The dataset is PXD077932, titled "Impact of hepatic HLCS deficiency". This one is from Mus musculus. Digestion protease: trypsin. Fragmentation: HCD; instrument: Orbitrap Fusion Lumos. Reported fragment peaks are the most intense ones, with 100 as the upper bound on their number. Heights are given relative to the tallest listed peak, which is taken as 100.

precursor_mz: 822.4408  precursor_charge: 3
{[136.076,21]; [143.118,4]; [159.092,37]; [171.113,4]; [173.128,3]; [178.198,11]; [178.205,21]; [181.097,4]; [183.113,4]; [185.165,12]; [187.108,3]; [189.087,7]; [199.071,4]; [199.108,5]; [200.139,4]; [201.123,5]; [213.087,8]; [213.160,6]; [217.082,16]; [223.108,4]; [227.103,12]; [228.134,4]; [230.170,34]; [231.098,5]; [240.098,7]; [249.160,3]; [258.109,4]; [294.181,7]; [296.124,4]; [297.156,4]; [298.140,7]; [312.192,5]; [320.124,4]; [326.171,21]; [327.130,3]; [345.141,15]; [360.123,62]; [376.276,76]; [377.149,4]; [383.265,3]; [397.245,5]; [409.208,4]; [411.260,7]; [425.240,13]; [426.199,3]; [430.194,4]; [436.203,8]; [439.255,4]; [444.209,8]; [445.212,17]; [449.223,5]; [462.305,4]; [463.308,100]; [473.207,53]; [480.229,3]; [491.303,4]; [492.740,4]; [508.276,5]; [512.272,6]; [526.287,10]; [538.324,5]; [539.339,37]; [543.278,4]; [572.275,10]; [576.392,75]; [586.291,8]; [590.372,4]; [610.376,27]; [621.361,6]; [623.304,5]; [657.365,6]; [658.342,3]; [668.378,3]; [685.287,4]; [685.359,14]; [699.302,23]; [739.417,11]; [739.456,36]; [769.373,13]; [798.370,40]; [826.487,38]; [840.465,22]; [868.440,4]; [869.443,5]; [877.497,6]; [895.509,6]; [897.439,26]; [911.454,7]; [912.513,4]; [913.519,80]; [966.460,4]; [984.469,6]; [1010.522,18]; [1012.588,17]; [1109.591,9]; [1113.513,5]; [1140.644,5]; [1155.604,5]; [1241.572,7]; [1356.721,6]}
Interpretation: LVPDM[Oxidation]IPEVVSEQVSSYLSK[TMT6plex] [0.99]
Mods: oxidation on M5 and a TMT 6/10/11-plex tag on K20 | Explained intensity: 66% | Bonds covered: 15 of 19 | Protein: Cytosolic non-specific dipeptidase (Cndp2, Q9D1A2) | Organism: Mus musculus | Neutral mass: 2464.301 Da
Peaks accounted for: y1 (376.276) | y2 (463.308) | y3 (576.392) | y4 (739.456) | y5 (826.487) | y6 (913.519) | y7 (1012.588) | y8 (1140.644) | y10 (1356.721) | b2 (213.160) | b4 (425.240) | b5 (572.275) | b6 (685.359) | b8 (911.454) | b9 (1010.522) | b10 (1109.591) | y6-18 (895.509) | b5-64 (508.276) | b6-64 (621.361) | a2 (185.165) | a4 (397.245) | a6 (657.365) | int(LS-28) (173.128) | int(LS-18) (183.113) | int(VS) (187.108) | int(SE-28) (189.087) | int(SE-18) (199.071) | int(PE-28) (199.108) | int(QV-28) (200.139) | int(LS) (201.123) | int(PD) (213.087) | int(SE) (217.082) | int(PE) (227.103) | int(QV) (228.134) | int(EQ-18) (240.098) | int(EQ) (258.109) | int(PEV) (326.171) | int(SEQ-18) (327.130) | int(SEQ) (345.141) | int(PDM[Oxidation]) (360.123) | int(IPEV) (439.255) | int(VSEQ) (444.209) | int(PDM[Oxidation]I) (473.207) | int(PEVVS) (512.272) | int(PDM[Oxidation]IPE) (699.302) | imm(Y) (136.076) | whole tag (230.170)